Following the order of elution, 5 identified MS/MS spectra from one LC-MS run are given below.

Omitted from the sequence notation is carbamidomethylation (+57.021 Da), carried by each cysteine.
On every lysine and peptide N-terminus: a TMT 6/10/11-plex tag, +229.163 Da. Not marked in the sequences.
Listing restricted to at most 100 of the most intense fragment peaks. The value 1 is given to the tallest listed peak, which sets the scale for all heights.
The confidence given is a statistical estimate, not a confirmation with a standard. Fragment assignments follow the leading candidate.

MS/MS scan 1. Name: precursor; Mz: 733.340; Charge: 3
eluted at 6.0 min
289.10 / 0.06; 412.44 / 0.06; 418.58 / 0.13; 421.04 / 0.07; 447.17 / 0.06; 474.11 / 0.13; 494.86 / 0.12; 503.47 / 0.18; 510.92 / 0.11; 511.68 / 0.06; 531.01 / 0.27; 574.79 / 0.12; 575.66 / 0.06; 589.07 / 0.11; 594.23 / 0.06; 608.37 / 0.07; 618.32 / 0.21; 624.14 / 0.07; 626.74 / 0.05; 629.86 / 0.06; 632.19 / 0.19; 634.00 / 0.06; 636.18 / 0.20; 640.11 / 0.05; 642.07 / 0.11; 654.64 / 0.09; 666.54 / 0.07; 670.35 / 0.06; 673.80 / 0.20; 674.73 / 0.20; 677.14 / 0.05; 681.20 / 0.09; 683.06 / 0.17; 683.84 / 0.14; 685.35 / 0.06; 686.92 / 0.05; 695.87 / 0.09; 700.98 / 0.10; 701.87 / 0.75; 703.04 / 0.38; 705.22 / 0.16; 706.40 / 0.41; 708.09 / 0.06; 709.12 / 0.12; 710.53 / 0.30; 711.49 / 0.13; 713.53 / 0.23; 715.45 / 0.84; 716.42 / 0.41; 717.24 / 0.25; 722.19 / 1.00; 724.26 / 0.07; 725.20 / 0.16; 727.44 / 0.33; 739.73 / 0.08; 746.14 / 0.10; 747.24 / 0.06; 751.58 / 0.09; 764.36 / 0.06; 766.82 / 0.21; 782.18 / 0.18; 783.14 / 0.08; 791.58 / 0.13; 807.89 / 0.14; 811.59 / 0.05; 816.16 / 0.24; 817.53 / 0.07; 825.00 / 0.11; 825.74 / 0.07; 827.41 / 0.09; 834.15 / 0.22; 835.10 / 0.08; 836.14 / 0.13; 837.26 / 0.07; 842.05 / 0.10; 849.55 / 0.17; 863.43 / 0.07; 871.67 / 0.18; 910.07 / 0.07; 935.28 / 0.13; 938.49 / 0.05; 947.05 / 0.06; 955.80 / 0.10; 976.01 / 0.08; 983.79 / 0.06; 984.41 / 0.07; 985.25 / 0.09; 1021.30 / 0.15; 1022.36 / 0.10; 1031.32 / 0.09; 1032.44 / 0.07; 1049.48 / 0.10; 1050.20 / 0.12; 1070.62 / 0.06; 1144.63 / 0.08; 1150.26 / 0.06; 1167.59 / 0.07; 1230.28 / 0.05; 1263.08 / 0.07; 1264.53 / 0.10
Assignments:
| m/z | ion |
|---|---|
| 474.11 | y5 |
| 531.01 | y6 |
| 618.32 | y7 |
| 705.22 | y8 |
| 935.28 | y10 |
| 1049.48 | y11 |
| 589.07 | y12++ |
| 746.14 | y15++ |
| 594.23 | b3 |
| 708.09 | b4 |
| 836.14 | b5 |
| 1021.30 | b7 |
| 632.19 | b9++ |
| 983.79 | b17++ |
| 834.15 | y9 or b13++ |
| 727.44 | prec-H2O+++ |
| 837.26 | b5 isotope |
| 1022.36 | b7 isotope |
Peptide candidates: {"SYNNQGQQNTESSGGQGGR": "90%"}
Molecular formula: C83[13C]4H137N30[15N]O36; Backbone bonds with an ion: 11 of 18; Precursor neutral mass: 2196.998 Da; Residues whose order the peaks leave open: S1-N3, G6-Q7, T10-E11, G15-G17, G18-R19

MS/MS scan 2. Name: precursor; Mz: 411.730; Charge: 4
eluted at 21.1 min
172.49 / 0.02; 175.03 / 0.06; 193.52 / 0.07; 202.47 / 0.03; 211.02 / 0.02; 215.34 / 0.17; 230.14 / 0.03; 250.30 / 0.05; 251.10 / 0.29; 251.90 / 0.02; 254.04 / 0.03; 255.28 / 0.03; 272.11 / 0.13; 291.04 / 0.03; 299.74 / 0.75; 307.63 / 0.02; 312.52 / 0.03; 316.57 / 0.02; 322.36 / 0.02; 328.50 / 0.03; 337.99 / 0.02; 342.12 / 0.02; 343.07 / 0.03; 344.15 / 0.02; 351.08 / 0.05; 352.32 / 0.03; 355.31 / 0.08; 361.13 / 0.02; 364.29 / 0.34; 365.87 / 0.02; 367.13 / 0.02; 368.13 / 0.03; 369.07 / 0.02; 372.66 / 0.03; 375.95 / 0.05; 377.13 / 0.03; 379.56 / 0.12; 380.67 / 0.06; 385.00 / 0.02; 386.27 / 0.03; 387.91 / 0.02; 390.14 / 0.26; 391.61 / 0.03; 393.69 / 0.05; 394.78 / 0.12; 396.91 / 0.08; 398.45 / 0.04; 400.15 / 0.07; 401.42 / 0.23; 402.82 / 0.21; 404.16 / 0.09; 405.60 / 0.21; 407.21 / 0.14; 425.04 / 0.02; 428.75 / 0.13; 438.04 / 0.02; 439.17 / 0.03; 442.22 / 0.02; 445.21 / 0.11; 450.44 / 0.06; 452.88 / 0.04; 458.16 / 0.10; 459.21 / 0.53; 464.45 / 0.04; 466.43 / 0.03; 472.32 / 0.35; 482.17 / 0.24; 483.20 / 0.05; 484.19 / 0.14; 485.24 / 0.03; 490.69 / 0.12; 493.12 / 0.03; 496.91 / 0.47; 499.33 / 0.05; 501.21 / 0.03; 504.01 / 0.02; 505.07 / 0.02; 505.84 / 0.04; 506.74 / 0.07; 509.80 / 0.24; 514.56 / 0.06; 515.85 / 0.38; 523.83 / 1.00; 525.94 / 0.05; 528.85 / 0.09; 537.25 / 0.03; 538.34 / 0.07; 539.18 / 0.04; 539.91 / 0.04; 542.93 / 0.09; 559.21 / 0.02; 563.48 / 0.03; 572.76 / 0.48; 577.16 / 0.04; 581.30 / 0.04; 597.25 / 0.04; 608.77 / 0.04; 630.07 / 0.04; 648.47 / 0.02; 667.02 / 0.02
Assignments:
| m/z | ion |
|---|---|
| 175.03 | y1 |
| 272.11 | y2 |
| 499.33 | y4 |
| 299.74 | y5++ |
| 364.29 | y6++ |
| 428.75 | y7++ |
| 472.32 | y8++ |
| 515.85 | y9++ |
| 572.76 | y10++ |
| 386.27 | b1 |
| 501.21 | b2 |
| 251.10 | b2++ |
| 394.78 | b5++ |
| 459.21 | b6++ |
| 523.83 | b7++ |
| 484.19 | b2-NH3 |
| 485.24 | b2-NH3 isotope |
Peptide candidates: {"RN[Deamidated]LSSEEVARPR": "99%"}
Molecular formula: C65[13C]4H119N22[15N]O23; Backbone bonds with an ion: 10 of 11; Precursor neutral mass: 1642.891 Da; Residues whose order the peaks leave open: A9-R10

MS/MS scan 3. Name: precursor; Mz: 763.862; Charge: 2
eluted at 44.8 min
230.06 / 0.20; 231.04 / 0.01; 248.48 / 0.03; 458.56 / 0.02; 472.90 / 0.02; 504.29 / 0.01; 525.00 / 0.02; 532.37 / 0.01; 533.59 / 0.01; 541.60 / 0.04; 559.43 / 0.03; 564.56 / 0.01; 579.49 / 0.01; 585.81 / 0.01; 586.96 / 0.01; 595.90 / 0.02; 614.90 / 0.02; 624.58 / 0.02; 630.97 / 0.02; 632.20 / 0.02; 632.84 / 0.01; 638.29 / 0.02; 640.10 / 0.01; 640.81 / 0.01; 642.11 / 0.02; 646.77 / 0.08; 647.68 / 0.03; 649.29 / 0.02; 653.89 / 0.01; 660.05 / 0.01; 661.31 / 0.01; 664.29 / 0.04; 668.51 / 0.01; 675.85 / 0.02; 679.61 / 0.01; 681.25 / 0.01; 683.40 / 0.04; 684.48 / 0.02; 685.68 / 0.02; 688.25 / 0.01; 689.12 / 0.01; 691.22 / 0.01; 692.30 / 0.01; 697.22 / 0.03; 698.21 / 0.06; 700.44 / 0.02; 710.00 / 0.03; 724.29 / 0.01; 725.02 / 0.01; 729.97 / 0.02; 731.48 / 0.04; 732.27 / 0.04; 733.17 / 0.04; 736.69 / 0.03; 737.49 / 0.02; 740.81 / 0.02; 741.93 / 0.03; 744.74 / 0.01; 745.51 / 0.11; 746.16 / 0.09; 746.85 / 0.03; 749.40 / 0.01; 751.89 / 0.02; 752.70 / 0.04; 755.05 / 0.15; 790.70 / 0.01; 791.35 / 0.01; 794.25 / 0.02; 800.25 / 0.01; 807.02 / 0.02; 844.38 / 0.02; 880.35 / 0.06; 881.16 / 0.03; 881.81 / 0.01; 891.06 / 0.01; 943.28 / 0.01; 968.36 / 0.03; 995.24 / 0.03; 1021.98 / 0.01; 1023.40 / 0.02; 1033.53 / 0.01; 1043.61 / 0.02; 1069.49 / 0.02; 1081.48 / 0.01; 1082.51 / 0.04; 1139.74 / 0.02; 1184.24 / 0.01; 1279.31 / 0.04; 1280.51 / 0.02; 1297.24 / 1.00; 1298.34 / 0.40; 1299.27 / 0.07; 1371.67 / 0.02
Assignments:
| m/z | ion |
|---|---|
| 230.06 | y2 |
| 968.36 | y9 |
| 559.43 | b3 |
| 880.35 | b6 |
| 995.24 | b7 |
| 1082.51 | b8 |
| 1297.24 | b10 |
| 632.20 | a4 |
| 755.05 | prec-H2O++ |
| 881.16 | b6 isotope |
| 1298.34 | b10 isotope |
Peptide candidates: {"DITTGYDSSQPN": "98%"}
Molecular formula: C61[13C]4H100N15[15N]O26; Backbone bonds with an ion: 5 of 11; Protein match: Glucose 1,6-bisphosphate synthase (Pgm2l1, Q8CAA7); Precursor neutral mass: 1525.709 Da; Residues whose order the peaks leave open: D1-T3, T4-Y6, S9-Q10, P11-N12

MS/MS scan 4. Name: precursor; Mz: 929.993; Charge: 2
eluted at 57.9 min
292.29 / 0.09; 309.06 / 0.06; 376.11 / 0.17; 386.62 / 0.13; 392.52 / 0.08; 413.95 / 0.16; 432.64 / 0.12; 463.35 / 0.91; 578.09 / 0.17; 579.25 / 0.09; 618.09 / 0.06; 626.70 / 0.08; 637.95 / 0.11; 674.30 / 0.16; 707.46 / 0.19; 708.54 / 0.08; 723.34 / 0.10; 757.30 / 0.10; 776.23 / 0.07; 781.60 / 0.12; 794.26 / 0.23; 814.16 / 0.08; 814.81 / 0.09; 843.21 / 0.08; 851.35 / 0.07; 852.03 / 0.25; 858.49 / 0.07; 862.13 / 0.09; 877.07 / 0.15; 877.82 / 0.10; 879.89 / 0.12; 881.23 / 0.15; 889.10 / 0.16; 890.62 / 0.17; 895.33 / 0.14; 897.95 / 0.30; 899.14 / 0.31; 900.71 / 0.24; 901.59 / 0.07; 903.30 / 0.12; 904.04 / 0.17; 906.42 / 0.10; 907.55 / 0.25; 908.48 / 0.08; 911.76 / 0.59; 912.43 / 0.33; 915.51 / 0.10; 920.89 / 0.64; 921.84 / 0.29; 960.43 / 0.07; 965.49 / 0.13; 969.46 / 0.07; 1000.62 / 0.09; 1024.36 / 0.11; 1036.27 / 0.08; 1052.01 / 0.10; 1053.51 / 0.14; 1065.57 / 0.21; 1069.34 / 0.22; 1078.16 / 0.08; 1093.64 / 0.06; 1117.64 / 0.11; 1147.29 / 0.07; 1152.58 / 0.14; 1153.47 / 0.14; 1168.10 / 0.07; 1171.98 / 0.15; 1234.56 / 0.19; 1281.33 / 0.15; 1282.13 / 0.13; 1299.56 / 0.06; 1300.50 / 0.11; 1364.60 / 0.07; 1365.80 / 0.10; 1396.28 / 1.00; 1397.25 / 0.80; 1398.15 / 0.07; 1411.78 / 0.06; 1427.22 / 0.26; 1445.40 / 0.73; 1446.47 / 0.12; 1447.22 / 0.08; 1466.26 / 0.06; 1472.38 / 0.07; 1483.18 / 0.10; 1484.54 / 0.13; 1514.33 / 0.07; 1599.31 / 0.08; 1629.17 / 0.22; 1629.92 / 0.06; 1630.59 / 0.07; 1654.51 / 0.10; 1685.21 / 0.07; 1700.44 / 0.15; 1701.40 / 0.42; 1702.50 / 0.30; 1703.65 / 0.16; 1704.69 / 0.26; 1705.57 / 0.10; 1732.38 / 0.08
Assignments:
| m/z | ion |
|---|---|
| 376.11 | y1 |
| 463.35 | y2 |
| 578.09 | y3 |
| 707.46 | y4 |
| 1065.57 | y8 |
| 1445.40 | y12 |
| 723.34 | y12++ |
| 413.95 | b2 |
| 794.26 | b6 |
| 895.33 | b7 |
| 1053.51 | b9 |
| 1152.58 | b10 |
| 1281.33 | b11 |
| 1396.28 | b12 |
| 776.23 | b6-H2O |
| 920.89 | prec-H2O++ |
| 708.54 | y4 isotope |
| 1397.25 | b12 isotope |
| 1446.47 | y12 isotope |
Peptide candidates: {"PSPGPETSAVEDSK": "99%"}
Molecular formula: C74[13C]8H133N17[15N]2O29; Backbone bonds with an ion: 8 of 13; Protein match: Pleckstrin homology domain-containing family O member 2 (Plekho2, Q8K124); Precursor neutral mass: 1857.971 Da; Residues whose order the peaks leave open: P1-S2, P3-E6, S8-A9

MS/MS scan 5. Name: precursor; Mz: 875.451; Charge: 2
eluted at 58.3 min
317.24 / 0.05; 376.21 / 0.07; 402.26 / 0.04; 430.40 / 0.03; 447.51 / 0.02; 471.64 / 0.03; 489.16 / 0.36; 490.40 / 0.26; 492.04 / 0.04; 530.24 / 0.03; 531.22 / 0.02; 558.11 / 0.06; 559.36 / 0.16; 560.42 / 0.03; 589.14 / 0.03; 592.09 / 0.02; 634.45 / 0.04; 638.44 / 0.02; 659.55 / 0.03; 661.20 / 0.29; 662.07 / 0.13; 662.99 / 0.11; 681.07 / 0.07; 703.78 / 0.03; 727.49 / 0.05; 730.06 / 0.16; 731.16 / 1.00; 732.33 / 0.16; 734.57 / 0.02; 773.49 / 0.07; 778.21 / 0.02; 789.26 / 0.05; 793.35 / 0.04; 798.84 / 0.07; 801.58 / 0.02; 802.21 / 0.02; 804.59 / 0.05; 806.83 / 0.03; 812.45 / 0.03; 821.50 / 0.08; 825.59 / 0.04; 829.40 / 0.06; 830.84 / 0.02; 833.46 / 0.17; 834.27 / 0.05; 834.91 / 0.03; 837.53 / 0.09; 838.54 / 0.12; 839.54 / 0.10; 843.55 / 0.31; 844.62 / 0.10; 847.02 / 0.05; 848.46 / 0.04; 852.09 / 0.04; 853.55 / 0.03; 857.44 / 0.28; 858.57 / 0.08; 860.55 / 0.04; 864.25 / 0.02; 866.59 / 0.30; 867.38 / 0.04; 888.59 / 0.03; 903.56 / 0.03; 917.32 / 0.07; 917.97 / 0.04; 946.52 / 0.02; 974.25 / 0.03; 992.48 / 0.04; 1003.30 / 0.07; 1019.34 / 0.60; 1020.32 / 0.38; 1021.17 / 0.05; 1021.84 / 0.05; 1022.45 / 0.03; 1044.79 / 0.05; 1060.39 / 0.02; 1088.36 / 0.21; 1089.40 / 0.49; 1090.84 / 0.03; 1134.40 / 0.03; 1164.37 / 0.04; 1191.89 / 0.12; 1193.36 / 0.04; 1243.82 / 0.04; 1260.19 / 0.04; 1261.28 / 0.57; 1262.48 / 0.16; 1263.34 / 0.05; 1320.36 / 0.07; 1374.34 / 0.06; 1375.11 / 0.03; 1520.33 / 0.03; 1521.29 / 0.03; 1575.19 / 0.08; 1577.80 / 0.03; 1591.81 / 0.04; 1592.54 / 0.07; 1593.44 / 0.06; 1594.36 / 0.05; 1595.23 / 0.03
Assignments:
| m/z | ion |
|---|---|
| 376.21 | y1 |
| 489.16 | y2 |
| 661.20 | y4 |
| 833.46 | y6 |
| 1019.34 | y8 |
| 1134.40 | y9 |
| 1320.36 | y11 |
| 317.24 | b1 |
| 559.36 | b3 |
| 731.16 | b5 |
| 917.32 | b7 |
| 974.25 | b8 |
| 1089.40 | b9 |
| 1261.28 | b11 |
| 1374.34 | b12 |
| 402.26 | a2 |
| 866.59 | prec-H2O++ |
| 560.42 | b3 isotope |
| 662.07 | y4 isotope |
| 732.33 | b5 isotope |
| 834.27 | y6 isotope |
| 1020.32 | y8 isotope |
| 1262.48 | b11 isotope |
Peptide candidates: {"SIQ[Deamidated]GDGEGDGDLK": "99%"}
Molecular formula: C67[13C]8H122N16[15N]2O29; Backbone bonds with an ion: 10 of 12; Protein match: Beta-soluble NSF attachment protein (NAPB, Q9H115); Precursor neutral mass: 1748.887 Da; Residues whose order the peaks leave open: G6-E7, G10-D11

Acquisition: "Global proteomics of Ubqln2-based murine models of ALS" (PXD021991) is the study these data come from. The study covers Homo sapiens and Mus musculus. Recorded for this sample: material: hippocampus; tmt channels: Ubqln2 knockout and wild type littermates mixed; method: TMT10-plex SPS-MS3, Orbitrap Fusion; fraction: 7. Peptides were produced with trypsin as the protease. Fragmentation type: CID. The fragment scans are low resolution (about ±0.5 m/z).